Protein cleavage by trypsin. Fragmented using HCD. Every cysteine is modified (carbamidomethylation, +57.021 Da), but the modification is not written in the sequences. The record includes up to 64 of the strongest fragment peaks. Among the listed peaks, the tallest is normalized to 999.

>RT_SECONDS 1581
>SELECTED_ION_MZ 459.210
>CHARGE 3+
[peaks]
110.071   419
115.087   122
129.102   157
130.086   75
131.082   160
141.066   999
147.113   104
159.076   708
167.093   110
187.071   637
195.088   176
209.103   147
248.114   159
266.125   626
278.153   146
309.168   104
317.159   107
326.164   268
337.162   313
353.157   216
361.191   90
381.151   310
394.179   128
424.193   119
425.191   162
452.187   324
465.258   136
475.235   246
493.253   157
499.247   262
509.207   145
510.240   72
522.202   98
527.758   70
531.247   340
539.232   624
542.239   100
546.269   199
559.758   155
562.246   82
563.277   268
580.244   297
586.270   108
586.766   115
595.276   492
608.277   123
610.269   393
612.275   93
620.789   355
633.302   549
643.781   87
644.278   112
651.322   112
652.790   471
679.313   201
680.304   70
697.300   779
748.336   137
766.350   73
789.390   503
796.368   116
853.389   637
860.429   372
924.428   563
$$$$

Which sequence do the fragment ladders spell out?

The 3+ precursor at m/z 459.210 corresponds to a neutral mass of 1374.608 Da.

Here is the y series, read from the C-terminus and starting from water plus a proton (19.018):
y1 147.113: +128.095 = K
y2 278.153: +131.040 = M
y3 425.191: +147.038 = M(+15.99)
y4 539.232: +114.041 = N
y5 610.269: +71.037 = A
y6 697.300: +87.031 = S
y7 796.368: +99.068 = V
y8 853.389: +57.021 = G
y9 924.428: +71.039 = A
Remainder from the last y ion to MH+: 451.19 = residues left unassigned

Reading the b ions from the N-terminus, with a proton (1.007) as the start:
b(n) 187.071: +186.064 = possibly W, or A + D, or E + G (order not shown)
b(n) 452.187: +265.116 = possibly H + Q (order not shown)
b(n) 580.244: +128.057 = possibly Q, or A + G (order not shown)
b(n) 679.313: +99.069 = V
b(n) 766.350: +87.037 = S

Putting the steps together: <gap 186.064><gap 265.116>AGVSANM(+15.99)MK. This is not a full sequence.

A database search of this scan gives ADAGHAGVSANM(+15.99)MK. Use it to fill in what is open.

186.064 = AD (calculated 186.064)
265.116 = AGH (calculated 265.117)
Whole peptide: calculated 1374.602 Da, measured 1374.608.

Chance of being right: 85%
Other candidates: ADAGHAGVSANMM(+15.99)K, 15%
Annotation (best match): 110.071 immonium H | 129.102 y1-H2O | 130.086 y1-NH3 | 147.113 y1 | 159.076 a2 | 167.093 int. GH-CO | 187.071 b2 | 195.088 int. GH | 209.103 int. HA | 266.125 int. AGH | 278.153 y2 | 337.162 int. AGHA | 361.191 y3-CH4SO | 381.151 int. DAGH | 424.193 a5 | 425.191 y3 | 452.187 b5 | 475.235 y4-CH4SO | 499.247 y10-CH4SO^2 | 522.202 y4-NH3 | 527.758 y11-CH4SO^2 | 531.247 y10^2 | 539.232 y4 | 546.269 y5-CH4SO | 559.758 y11^2 | 563.277 y12-CH4SO^2 | 580.244 b7 | 586.270 y12-H2O^2 | 586.766 y12-NH3^2 | 595.276 y12^2 | 610.269 y5 | 620.789 y13-CH4SO^2 | 633.302 y6-CH4SO | 643.781 y13-H2O^2 | 644.278 y13-NH3^2 | 651.322 a8 | 652.790 y13^2 | 679.313 b8 | 697.300 y6 | 748.336 b9-H2O | 766.350 b9 | 789.390 y8-CH4SO | 796.368 y7 | 853.389 y8 | 860.429 y9-CH4SO | 924.428 y9